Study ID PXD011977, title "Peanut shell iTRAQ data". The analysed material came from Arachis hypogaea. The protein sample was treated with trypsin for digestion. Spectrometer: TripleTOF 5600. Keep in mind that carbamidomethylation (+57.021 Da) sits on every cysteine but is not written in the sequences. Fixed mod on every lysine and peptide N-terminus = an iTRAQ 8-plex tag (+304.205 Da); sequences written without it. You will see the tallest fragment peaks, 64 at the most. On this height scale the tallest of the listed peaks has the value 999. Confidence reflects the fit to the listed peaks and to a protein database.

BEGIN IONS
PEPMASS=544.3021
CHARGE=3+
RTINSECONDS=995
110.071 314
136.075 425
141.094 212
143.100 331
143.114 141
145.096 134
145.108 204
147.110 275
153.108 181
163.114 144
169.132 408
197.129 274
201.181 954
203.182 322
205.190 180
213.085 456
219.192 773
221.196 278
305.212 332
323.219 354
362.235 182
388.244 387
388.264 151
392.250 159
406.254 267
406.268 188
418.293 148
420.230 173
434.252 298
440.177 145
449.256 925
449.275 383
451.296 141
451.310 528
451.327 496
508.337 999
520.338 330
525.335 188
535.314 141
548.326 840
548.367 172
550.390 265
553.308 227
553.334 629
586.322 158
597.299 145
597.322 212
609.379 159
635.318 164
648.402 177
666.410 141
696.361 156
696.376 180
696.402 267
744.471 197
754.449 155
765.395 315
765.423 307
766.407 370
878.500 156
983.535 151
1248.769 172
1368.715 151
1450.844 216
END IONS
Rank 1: TFPDLSGTGK 99%
Formula: C59[13C]14H119N17[15N]2O22; Monoisotopic mass: 1629.9187 Da; Precursor mass error: -21.0 ppm; Share of listed intensity explained: 21%; Backbone bonds with an ion: 8 of 9; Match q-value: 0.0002
Ion assignments: 305.212 intact tag; 406.254 b1; 451.310 y1; 508.337 y2; 525.335 a2; 535.314 b2-H2O; 553.334 b2; 609.379 y3; 648.402 y4-H2O; 666.410 y4; 765.395 b4; 878.500 b5